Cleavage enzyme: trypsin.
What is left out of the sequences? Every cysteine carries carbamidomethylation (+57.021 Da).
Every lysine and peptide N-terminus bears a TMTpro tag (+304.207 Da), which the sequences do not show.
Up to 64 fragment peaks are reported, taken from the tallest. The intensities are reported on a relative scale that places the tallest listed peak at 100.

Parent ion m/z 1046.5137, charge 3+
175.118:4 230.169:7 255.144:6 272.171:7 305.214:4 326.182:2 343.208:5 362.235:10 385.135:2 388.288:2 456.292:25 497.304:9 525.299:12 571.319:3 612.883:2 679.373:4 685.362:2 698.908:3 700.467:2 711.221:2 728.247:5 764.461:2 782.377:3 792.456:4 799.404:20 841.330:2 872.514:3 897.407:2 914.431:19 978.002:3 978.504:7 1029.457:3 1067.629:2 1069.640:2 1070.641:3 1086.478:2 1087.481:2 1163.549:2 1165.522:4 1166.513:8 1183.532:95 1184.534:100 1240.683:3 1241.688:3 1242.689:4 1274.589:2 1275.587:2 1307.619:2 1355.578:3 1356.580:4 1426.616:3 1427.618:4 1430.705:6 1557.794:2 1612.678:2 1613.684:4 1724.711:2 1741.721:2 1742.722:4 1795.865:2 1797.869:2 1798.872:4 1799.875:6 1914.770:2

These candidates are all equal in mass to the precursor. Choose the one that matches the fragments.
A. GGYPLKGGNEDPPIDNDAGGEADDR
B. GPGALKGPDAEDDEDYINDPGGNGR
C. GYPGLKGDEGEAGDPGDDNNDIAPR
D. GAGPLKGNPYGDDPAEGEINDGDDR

C, which is GYPGLKGDEGEAGDPGDDNNDIAPR.

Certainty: near certain
Peaks accounted for: [(175.118, "y1"), (272.171, "y2"), (343.208, "y3"), (456.292, "y4"), (571.319, "y5"), (685.362, "y6"), (799.404, "y7"), (914.431, "y8"), (1029.457, "y9"), (1086.478, "y10"), (1183.532, "y11"), (1355.578, "y13"), (1426.616, "y14"), (1612.678, "y16"), (1741.721, "y17"), (362.235, "b1"), (525.299, "b2"), (679.373, "b4"), (792.456, "b5"), (612.883, "b6 2+"), (698.908, "b8 2+"), (978.002, "b14 2+"), (255.144, "y2-NH3"), (326.182, "y3-NH3"), (782.377, "y7-NH3"), (897.407, "y8-NH3"), (1165.522, "y11-H2O"), (1166.513, "y11-NH3"), (1724.711, "y17-NH3"), (1275.587, "b20-NH3 2+"), (497.304, "a2"), (764.461, "a5"), (385.135, "internal DPGD"), (700.467, "internal PGLK"), (872.514, "internal PGLKGD"), (305.214, "whole tag"), (978.504, "b14 2+ isotope"), (1087.481, "y10 isotope"), (1184.534, "y11 isotope"), (1356.580, "y13 isotope"), (1427.618, "y14 isotope"), (1613.684, "y16 isotope"), (1742.722, "y17 isotope")]